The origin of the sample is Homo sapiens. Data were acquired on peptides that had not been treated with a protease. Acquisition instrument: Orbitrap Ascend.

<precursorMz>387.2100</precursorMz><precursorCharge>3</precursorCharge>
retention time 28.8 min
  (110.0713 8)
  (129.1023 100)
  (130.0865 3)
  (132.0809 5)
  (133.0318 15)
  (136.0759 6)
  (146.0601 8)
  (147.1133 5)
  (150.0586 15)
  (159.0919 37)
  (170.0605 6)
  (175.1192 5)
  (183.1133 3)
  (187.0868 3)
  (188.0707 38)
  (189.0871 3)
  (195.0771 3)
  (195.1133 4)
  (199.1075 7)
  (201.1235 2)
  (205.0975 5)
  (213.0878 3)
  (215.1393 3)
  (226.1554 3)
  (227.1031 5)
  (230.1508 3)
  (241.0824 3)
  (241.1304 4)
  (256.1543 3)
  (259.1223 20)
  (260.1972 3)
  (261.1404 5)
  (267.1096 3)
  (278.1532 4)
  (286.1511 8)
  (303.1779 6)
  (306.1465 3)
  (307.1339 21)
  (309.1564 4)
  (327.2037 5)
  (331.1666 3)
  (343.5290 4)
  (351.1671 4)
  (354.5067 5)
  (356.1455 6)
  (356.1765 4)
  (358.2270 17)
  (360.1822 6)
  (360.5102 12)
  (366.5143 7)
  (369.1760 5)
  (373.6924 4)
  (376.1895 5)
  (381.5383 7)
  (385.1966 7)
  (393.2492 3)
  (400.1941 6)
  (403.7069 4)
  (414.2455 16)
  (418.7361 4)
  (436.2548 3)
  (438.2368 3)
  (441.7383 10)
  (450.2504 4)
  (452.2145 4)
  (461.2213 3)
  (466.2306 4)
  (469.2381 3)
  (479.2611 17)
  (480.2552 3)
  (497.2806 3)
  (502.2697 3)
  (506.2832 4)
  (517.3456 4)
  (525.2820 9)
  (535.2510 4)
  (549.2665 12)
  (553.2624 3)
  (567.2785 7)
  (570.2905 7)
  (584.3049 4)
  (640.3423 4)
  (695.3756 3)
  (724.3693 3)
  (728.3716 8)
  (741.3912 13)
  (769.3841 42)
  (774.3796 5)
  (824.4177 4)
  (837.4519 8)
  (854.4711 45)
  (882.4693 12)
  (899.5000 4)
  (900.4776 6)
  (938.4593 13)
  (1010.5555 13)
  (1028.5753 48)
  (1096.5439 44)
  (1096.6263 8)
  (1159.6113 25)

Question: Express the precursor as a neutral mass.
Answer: 1158.608 Da, from (m/z − 1.00728) × 3.

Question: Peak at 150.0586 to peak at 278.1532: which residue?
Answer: Gap of 128.0946 observed, consistent with residue mass 128.0950 for lysine (K).

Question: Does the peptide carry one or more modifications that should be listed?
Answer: No modification to report.

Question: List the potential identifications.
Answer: REKPEEIKM
Match confidence: 99%
Alternatives: none

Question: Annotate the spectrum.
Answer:
150.0586 y1
256.1543 b4^2+
278.1532 y2
286.1511 b2
373.6924 y6^2+
376.1895 b6-H2O^2+
381.5383 parent-NH3^3+
385.1966 b6^2+
414.2455 b3
441.7383 b7^2+
502.2697 y4-H2O
640.3423 b5
728.3716 y6-H2O
741.3912 a6
769.3841 b6
854.4711 a7
882.4693 b7
1010.5555 b8
1159.6113 parent